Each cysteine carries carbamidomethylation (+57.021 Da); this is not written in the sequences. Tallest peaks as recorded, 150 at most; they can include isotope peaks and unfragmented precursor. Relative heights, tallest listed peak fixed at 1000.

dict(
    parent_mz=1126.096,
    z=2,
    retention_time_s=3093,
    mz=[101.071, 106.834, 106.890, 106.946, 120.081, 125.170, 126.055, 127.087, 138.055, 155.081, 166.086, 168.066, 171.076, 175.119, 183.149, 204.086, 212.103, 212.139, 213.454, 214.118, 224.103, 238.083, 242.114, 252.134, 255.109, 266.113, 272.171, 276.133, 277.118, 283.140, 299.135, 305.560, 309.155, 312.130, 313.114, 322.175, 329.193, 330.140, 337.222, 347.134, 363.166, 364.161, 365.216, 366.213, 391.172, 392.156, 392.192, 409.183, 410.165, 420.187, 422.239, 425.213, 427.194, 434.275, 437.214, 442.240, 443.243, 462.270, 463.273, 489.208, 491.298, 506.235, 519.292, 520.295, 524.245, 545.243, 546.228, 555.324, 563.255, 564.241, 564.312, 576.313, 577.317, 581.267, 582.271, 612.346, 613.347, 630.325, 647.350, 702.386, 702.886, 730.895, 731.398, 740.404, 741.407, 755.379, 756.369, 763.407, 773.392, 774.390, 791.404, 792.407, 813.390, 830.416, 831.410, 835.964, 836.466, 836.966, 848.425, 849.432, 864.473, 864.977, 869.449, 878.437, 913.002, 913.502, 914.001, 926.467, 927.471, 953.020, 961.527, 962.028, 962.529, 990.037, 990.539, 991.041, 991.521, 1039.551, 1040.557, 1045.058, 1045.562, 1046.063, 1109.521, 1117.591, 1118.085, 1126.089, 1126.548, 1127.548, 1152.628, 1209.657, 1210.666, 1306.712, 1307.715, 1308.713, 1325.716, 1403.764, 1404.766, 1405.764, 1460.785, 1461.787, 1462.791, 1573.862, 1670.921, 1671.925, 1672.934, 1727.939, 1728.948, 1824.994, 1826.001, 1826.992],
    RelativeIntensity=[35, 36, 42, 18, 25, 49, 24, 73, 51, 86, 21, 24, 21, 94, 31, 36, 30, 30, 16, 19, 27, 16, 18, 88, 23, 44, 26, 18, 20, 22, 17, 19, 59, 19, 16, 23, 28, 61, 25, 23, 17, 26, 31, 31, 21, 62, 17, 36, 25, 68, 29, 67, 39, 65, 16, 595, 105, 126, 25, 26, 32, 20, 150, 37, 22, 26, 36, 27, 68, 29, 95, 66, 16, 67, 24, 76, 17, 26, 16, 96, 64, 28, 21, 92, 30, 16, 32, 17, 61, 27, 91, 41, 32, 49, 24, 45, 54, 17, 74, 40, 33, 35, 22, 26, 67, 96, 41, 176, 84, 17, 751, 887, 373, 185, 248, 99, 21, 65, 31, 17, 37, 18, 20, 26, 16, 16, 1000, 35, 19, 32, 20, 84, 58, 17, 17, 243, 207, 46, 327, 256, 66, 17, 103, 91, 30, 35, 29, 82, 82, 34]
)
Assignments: 101.071 = immonium Q | 127.087 = int. GP-CO | 155.081 = int. GP | 171.076 = int. P[Oxidation]G | 175.119 = y1 | 252.134 = int. GPP | 255.109 = b3-H2O | 272.171 = y2 | 283.140 = int. QGP | 309.155 = int. GPPG | 312.130 = b4-H2O | 313.114 = b4-NH3 | 329.193 = y3 | 330.140 = b4 | 365.216 = int. PGPI | 409.183 = b5-H2O | 410.165 = b5-NH3 | 422.239 = int. PGPIG | 425.213 = y4-NH3 | 427.194 = b5 | 442.240 = y4 | 443.243 = y4 M+1 | 462.270 = int. PPGPI | 463.273 = int. PPGPI M+1 | 506.235 = b6-H2O | 519.292 = int. PPGPIG | 520.295 = int. PPGPIG M+1 | 524.245 = b6 | 555.324 = y5 | 563.255 = b7-H2O | 564.241 = b7-NH3 | 581.267 = b7 | 582.271 = b7 M+1 | 612.346 = y6 | 613.347 = y6 M+1 | 702.386 = y14++ | 702.886 = y14++ M+1 | 730.895 = y15++ | 731.398 = y15++ M+1 | 740.404 = y7 | 741.407 = y7 M+1 | 763.407 = a9 | 773.392 = b9-H2O | 774.390 = b9-H2O M+1 | 791.404 = b9 | 792.407 = b9 M+1 | 830.416 = b10-H2O | 835.964 = y17++ | 836.466 = y17++ M+1 | 836.966 = y17++ M+2 | 848.425 = b10 | 849.432 = b10 M+1 | 864.473 = y18++ | 864.977 = y18++ M+1 | 869.449 = y8 | 913.002 = y19++ | 913.502 = y19++ M+1 | 914.001 = y19++ M+2 | 926.467 = y9 | 927.471 = y9 M+1 | 953.020 = y20-NH3++ | 961.527 = y20++ | 962.028 = y20++ M+1 | 962.529 = y20++ M+2 | 990.037 = y21++ | 990.539 = y21++ M+1 | 991.041 = y21++ M+2 | 1039.551 = y10 | 1040.557 = y10 M+1 | 1045.058 = y22-H2O++ | 1045.562 = y22-NH3++ | 1046.063 = y22-NH3++ M+1 | 1117.591 = precursor-NH3++ | 1118.085 = precursor-NH3++ M+1 | 1126.089 = precursor++ | 1152.628 = y11 | 1209.657 = y12 | 1210.666 = y12 M+1 | 1306.712 = y13 | 1307.715 = y13 M+1 | 1308.713 = y13 M+2 | 1325.716 = b15 | 1403.764 = y14 | 1404.766 = y14 M+1 | 1405.764 = y14 M+2 | 1460.785 = y15 | 1461.787 = y15 M+1 | 1462.791 = y15 M+2 | 1573.862 = y16 | 1670.921 = y17 | 1671.925 = y17 M+1 | 1672.934 = y17 M+2 | 1727.939 = y18 | 1728.948 = y18 M+1 | 1824.994 = y19 | 1826.001 = y19 M+1 | 1826.992 = y19 M+2
Proposed sequence: GSQGPPGPIGPPGLIGEQGIP[Oxidation]GPR
Probability: 90%
Chemical formula: C99H159N29O31
Calculated monoisotopic mass: 2250.1757 Da
Source protein: Collagen alpha-3(VI) chain (Col6a3, E9PWQ3)
Organism: Mus musculus
Neutral mass: 2250.177 Da
Order taken from the database: G1-Q3

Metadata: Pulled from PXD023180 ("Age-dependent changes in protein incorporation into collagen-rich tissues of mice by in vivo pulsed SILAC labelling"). Sampled organism(s): Mus musculus. Bone/cartilage: DTT/IAA, 4 M GuHCl, trypsin; plasma and cryomilled skin: urea/SDS extraction, methanol/chloroform precipitation, trypsin; C18 SPE. Nano-LC (50 cm EASY-Spray, 60 min gradient) on Orbitrap Fusion Lumos or Q Exactive HF. Experimental condition: treatment: pulsed SILAC heavy lysine diet. Digestion: trypsin. Frag. method: HCD.